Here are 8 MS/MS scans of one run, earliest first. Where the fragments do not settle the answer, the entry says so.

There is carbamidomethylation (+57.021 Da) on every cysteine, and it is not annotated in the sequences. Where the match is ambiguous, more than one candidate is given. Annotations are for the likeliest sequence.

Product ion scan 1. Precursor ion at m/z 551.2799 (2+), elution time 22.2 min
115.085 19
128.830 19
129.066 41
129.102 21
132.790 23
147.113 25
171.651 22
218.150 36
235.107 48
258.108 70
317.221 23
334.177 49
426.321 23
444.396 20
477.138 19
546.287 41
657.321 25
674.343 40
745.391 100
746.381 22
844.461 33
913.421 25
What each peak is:
y(1) +K 147.11
y(5) 546.29
y(6) +Q 674.34
y(7) +A 745.39
y(8) +V 844.46
b(2) +AG 129.07
b(3) +E 258.11
y(1)-H2O 129.10
y(6)-NH3 657.32
Rank 1: AGEVAQAAQEK
Est. probability: 95%
Modified residues: none
Backbone bonds with an ion: 6 of 10
Protein match: Uncharacterized protein (BV898_09756, A0A1W0WLN1)
Order not fixed by the main ion series: A1-G2, A7-E10

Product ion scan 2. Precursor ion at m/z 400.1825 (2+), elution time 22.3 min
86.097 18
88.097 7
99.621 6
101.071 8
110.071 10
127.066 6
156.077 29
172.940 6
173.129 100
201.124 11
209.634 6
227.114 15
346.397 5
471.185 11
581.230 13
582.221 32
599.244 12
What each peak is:
y(1) +H 156.08
y(2) +A 227.11
y(4) +DE 471.19
y(5) +Q 599.24
b(2) +SL 201.12
y(5)-H2O 581.23
y(5)-NH3 582.22
a(2) 173.13
immonium L/I 86.10
immonium Q 101.07
immonium H 110.07
Rank 1: SLQDEAH
Est. probability: 85%
Modified residues: none
Backbone bonds with an ion: 4 of 6
Protein match: Glycine cleavage system H protein (BV898_16060, A0A9X6NCF9)
Order not fixed by the main ion series: S1-L2, D4-E5

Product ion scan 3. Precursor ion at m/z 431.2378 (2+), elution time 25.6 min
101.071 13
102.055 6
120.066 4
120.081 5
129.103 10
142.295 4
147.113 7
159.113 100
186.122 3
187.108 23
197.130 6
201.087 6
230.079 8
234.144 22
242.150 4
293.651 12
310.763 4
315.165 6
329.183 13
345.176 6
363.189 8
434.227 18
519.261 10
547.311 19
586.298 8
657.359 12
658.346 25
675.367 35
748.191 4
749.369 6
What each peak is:
y(1) +K 147.11
y(2) +S 234.14
y(3) +E 363.19
y(4) +A 434.23
y(5) +L 547.31
y(6) +Q 675.37
b(2) +SV 187.11
b(3) +Q 315.17
y(1)-H2O 129.10
y(3)-H2O 345.18
y(6)-H2O 657.36
y(6)-NH3 658.35
y(6)-H2O(2+) 329.18
a(2) 159.11
int(AE) 201.09
int(QL) 242.15
immonium Q 101.07
immonium E 102.06
Rank 1: SVQLAESK
Est. probability: 98%
Modified residues: none
Backbone bonds with an ion: 6 of 7
Protein match: formyltetrahydrofolate dehydrogenase (BV898_07022, A0A1W0WUY6)
Order not fixed by the main ion series: S1-V2

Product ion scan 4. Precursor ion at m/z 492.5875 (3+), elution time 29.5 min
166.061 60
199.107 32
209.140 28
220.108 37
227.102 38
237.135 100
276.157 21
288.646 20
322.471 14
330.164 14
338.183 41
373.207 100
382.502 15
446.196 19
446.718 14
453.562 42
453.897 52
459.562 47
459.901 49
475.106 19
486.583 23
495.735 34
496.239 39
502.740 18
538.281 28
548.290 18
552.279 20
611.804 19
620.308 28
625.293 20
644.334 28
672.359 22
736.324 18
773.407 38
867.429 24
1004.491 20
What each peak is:
y(2) +EK 276.16
y(3) +P 373.21
y(6) +GEI 672.36
y(7) +T 773.41
y(11)(2+) 620.31
y(12)(3+) +H 459.56
b(2) +VH 237.14
b(9)(2+) 495.74
b(10)(2+) +I 552.28
y(11)-NH3(2+) 611.80
b(5)-H2O 548.29
a(2) 209.14
a(3) 338.18
prec-H2O(3+) 486.58
int(PE-CO) 199.11
int(PE) 227.10
int(ELS) 330.16
y(12)(3+) iso1 459.90
b(9)(2+) iso1 496.24
Rank 1: VHELSHTGEIPEK
Est. probability: 90%
Modified residues: none
Backbone bonds with an ion: 7 of 12
Order not fixed by the main ion series: E3-H6, G8-E9, E12-K13

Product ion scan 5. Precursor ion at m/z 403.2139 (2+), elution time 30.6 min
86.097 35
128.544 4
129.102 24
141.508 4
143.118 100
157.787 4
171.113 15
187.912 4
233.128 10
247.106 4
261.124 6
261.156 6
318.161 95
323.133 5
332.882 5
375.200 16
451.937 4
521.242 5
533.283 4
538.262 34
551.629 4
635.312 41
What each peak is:
y(2) +NK 261.16
y(3) +N 375.20
y(4) +Y 538.26
y(5) +P 635.31
y(5)(2+) 318.16
b(2) +GL 171.11
y(1)-H2O 129.10
y(4)-NH3(2+) 261.12
a(2) 143.12
immonium L/I 86.10
Rank 1: GLPYNNK
Est. probability: 80%

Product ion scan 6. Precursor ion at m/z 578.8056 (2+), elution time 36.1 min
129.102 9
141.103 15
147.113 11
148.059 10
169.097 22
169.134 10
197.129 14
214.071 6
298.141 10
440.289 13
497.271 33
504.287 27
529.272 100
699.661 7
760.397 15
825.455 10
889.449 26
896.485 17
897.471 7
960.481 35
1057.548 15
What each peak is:
y(1) +K 147.11
y(4) +PM[Oxidation]L 504.29
y(6) +QQ 760.40
y(7) +E 889.45
y(8) +A 960.48
y(9) +P 1057.55
y(9)(2+) 529.27
b(2) +VP 197.13
y(1)-H2O 129.10
y(4)-CH4SO 440.29
y(8)-CH4SO 896.49
y(9)-CH4SO(2+) 497.27
a(2) 169.13
int(PA-CO) 141.10
int(PA) 169.10
int(PAE) 298.14
Rank 1: VPAEQQPM[Oxidation]LK
Est. probability: 98%
Modified residues: oxidation on M8
Backbone bonds with an ion: 6 of 9
Protein match: ATP synthase subunit d, mitochondrial (BV898_12727, A0A1W0WD10)
Order not fixed by the main ion series: P7-L9

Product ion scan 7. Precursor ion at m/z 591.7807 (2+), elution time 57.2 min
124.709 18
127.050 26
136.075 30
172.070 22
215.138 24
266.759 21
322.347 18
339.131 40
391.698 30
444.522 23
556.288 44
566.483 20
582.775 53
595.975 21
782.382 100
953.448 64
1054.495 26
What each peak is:
y(4) 556.29
y(6) +PE 782.38
y(6)(2+) 391.70
y(8) +GN 953.45
y(9) +T 1054.50
prec-H2O(2+) 582.78
int(GN) 172.07
Rank 1: QTGNPEFFSR
Est. probability: 90%
Modified residues: none
Backbone bonds with an ion: 4 of 9
Protein match: Uncharacterized protein (BV898_17501, A0A9X6NMD8)
Order not fixed by the main ion series: G3-N4, P5-E6, F7-R10

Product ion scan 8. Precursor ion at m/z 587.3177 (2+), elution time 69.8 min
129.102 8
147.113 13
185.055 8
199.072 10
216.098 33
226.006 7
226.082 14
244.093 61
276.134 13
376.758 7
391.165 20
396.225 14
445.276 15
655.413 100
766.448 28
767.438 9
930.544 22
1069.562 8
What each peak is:
y(1) +K 147.11
y(5) 445.28
y(7) +PL 655.41
y(9) +FQ 930.54
b(2) +NE 244.09
b(3) +F 391.17
y(1)-H2O 129.10
y(8)-NH3 766.45
b(2)-H2O 226.08
a(2) 216.10
int(FQ) 276.13
int(QPLG) 396.23
Rank 1: NEFQPLGGAIK
Est. probability: 90%
Modified residues: none
Backbone bonds with an ion: 5 of 10
Protein match: Actin-interacting protein 1 (BV898_00289, A0A1W0XFJ2)
Order not fixed by the main ion series: N1-E2, P5-L6, G7-I10

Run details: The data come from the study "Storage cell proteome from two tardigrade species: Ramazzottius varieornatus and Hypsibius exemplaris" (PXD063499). Organisms in this study: Ramazzottius varieornatus and Hypsibius exemplaris. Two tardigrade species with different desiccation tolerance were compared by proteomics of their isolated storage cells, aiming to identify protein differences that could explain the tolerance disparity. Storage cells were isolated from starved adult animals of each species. Experimental condition: material: storage cells; treatment: starved 48 h. The digesting enzyme was trypsin. Spectra from Orbitrap Exploris 480, fragmentation method HCD.